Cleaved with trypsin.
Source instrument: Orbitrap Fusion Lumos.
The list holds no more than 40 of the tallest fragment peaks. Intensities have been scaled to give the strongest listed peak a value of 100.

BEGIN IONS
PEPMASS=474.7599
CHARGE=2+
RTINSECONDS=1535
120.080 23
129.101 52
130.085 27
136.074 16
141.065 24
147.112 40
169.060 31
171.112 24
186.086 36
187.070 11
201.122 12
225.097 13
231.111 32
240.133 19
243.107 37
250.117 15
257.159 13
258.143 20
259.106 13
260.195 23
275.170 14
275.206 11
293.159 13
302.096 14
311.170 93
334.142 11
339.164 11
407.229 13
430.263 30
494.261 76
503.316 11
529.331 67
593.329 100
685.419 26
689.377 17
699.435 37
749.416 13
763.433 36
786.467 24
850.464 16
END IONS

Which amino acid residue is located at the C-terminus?
Lysine [K].

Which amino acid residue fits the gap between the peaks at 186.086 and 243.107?
They sit 57.021 apart, and that matches glycine (G) (residue mass 57.021).

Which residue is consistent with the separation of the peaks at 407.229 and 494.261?
The step is 87.032; serine (S) has residue mass 87.032 and matches it.

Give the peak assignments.
147.112 y1, 260.195 y2, 407.229 y3, 494.261 y4, 593.329 y5, 763.433 y7, 186.086 b2, 243.107 b3, 129.101 y1-H2O, 130.085 y1-NH3, 430.263 y4-CH4SO, 529.331 y5-CH4SO, 699.435 y7-CH4SO, 169.060 b2-NH3, 225.097 b3-H2O, 339.164 b4-NH3, 171.112 GL internal, 334.142 VSM[+15.9949] internal

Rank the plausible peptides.
ANGLVSM[+15.9949]IK
Est. probability: 99%

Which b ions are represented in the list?
b2 and b3.

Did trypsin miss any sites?
No missed sites.